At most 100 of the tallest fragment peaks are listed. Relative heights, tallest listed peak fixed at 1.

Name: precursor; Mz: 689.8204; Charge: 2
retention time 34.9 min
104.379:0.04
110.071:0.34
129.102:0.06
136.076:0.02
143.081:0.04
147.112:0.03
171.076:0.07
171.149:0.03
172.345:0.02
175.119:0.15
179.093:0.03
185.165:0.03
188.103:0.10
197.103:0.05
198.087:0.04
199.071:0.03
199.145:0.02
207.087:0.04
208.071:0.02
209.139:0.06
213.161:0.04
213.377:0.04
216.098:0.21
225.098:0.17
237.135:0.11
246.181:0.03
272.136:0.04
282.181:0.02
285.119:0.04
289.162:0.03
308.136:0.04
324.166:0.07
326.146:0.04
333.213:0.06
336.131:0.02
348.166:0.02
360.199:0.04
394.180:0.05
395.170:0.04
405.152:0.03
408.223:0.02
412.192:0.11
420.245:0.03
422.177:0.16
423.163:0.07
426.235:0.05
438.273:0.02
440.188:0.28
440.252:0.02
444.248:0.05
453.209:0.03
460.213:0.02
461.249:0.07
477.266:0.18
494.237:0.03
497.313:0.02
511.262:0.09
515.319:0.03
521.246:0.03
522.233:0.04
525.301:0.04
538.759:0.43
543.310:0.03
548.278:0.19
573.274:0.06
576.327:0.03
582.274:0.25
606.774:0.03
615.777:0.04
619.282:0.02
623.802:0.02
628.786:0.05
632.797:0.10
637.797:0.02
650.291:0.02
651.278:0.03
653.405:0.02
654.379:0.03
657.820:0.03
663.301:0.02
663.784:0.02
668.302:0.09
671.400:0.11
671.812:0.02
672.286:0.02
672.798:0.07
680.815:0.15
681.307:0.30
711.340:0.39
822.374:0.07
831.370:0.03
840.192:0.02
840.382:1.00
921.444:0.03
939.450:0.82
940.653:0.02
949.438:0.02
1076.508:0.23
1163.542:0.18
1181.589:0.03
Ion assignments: 175.119 y1; 289.162 y2; 360.199 y3; 461.249 y4; 548.278 y5; 711.340 y6; 840.382 y7; 939.450 y8; 1076.508 y9; 538.759 y9²⁺; 1163.542 y10; 582.274 y10²⁺; 632.797 y11²⁺; 216.098 b2; 440.188 b4; 668.302 b6; 831.370 b7; 272.136 y2-NH3; 822.374 y7-H2O; 921.444 y8-H2O; 573.274 y10-H2O²⁺; 198.087 b2-H2O; 199.071 b2-NH3; 285.119 b3-H2O; 422.177 b4-H2O; 423.163 b4-NH3; 521.246 b5-H2O; 522.233 b5-NH3; 650.291 b6-H2O; 651.278 b6-NH3; 188.103 a2; 412.192 a4; 680.815 prec-H2O²⁺; 681.307 prec-NH3²⁺; 197.103 int(SH-CO); 207.087 int(SH-H2O); 209.139 int(HV-CO); 225.098 int(SH); 237.135 int(HV); 308.136 int(TSH-H2O); 324.166 int(SHV); 326.146 int(TSH); 453.209 int(SHVE); 110.071 immonium H; 136.076 immonium Y
Proposed peptide: NTSHVEYSTANR
Estimated confidence: almost certain, 99%
Modified residues: none
Molecular formula: C56H87N19O22
Calculated monoisotopic mass: 1377.6273 Da
From protein: Elongation factor Tu (tuf, A0A1H4J9K4)
Protein positions: 64-75
Observed mass: 1377.626 Da
Order not shown by the fragments: none

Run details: Taxonomy: Maribacter sp. MAR_2009_72. Experimental condition: strain: MAR_2009_72 (DSM 29384); material: cells; medium: HaHa_100V with 0.3 g/L casamino acids; treatment: galactose; dose: 2 g/L; time: harvest at OD600 0.25. The protease used was trypsin. Acquisition details: instrument Q Exactive HF, fragmentation HCD.